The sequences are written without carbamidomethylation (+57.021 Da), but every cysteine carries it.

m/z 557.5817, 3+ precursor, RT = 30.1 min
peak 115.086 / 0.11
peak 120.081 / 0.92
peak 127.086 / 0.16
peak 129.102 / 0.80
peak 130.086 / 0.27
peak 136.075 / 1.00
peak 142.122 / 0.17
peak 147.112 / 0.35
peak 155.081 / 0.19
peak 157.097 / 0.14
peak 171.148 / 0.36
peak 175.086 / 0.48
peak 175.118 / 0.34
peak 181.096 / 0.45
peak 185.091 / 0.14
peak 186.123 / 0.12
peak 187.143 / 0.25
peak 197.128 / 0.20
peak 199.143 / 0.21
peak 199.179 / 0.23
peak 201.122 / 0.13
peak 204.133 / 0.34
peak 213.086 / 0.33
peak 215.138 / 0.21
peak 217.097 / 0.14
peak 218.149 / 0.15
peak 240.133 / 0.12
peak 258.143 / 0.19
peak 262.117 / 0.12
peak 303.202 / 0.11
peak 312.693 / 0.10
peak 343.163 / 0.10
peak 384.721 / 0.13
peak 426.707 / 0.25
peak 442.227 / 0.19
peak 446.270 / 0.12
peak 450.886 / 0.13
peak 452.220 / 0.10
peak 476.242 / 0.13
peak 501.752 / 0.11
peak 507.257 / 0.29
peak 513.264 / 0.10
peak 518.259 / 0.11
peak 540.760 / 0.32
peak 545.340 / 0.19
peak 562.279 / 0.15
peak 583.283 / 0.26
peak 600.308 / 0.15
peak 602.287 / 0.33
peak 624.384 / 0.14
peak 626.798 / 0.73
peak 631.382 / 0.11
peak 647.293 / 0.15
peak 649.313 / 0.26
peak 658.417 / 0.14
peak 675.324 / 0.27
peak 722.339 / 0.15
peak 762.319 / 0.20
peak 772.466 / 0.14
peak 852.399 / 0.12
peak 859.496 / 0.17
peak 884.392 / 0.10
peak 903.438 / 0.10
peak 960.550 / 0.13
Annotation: 120.081 -> imm(F) | 129.102 -> y1-H2O | 130.086 -> y1-NH3 | 136.075 -> imm(Y) | 147.112 -> y1 | 171.148 -> a2 | 199.143 -> b2 | 258.143 -> y2-NH3 | 518.259 -> y4 | 647.293 -> y5 | 762.319 -> y6
Peptide: VVFNGDNYDEENQK, 0.90
Elemental formula: C71H103N19O28; Calculated mass: 1669.7220 Da; Mass error: +0.8 ppm; Bonds covered: 5 of 13; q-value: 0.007; From protein: GLNA, glutamine synthase (GLNA, B7G6Q6); Organism: Phaeodactylum tricornutum; Stretches of unproven order: F3-Y8, E11-Q13

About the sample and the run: Sample species: Phaeodactylum tricornutum. The peptides come from proteins digested with trypsin. Note that the instrument was Q Exactive Plus.